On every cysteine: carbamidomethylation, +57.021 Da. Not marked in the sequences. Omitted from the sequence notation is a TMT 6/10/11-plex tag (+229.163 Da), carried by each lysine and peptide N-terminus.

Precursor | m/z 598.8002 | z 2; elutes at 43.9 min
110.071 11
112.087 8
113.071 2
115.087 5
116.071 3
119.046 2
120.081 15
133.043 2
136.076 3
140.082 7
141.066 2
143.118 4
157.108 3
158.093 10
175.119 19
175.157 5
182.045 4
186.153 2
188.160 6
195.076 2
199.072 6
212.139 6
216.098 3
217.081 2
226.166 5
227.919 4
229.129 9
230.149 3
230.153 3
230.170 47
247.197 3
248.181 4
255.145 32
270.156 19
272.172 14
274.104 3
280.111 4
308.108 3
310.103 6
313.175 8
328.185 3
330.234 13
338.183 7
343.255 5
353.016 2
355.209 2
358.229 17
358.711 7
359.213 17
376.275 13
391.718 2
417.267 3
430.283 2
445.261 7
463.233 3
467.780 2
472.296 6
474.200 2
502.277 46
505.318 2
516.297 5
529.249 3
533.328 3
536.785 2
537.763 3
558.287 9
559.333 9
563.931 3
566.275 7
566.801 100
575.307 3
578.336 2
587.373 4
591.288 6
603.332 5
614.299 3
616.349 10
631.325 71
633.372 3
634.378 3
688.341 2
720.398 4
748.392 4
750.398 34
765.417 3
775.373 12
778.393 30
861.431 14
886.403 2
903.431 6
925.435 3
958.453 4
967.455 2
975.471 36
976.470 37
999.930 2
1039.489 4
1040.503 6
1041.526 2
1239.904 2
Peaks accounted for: 175.119 -> y1; 272.172 -> y2; 566.275 -> y4; 358.229 -> b1; 445.261 -> b2; 516.297 -> b3; 631.325 -> b4; 778.393 -> b5; 925.435 -> b6; 157.108 -> y1-H2O; 158.093 -> y1-NH3; 255.145 -> y2-NH3; 355.209 -> y3-CH4SO; 502.277 -> y4-CH4SO; 688.341 -> y6-CH4SO; 775.373 -> y7-CH4SO; 614.299 -> b4-NH3; 861.431 -> b6-CH4SO; 330.234 -> a1; 417.267 -> a2; 603.332 -> a4; 750.398 -> a5; 566.801 -> parent-CH4SO²⁺; 274.104 -> internal SAD; 112.087 -> imm R-NH3; 120.081 -> imm F; 230.170 -> whole tag
Assignment: QSADFM[+15.9949]PR, firm
Mods: oxidation on M6
Molecular formula: C48[13C]4H82N13[15N]O16S
Calculated monoisotopic mass: 1195.5858 Da
Intensity explained: 57%
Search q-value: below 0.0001
Source protein: Atypical kinase COQ8B, mitochondrial (COQ8B, Q96D53)
Position in protein: 181-188
Order not fixed by the main ion series: none

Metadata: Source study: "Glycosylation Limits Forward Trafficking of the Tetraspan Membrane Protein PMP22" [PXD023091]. The sample originates from Homo sapiens. Sample details: strain: HEK293; material: cell lysate; treatment: anti-myc co-immunoprecipitation (PMP22 bait); extract: anti-myc immunoprecipitate; method: TMT 6-plex, MudPIT LC-MS/MS. Proteolysis was carried out with trypsin. The method of fragmentation was HCD.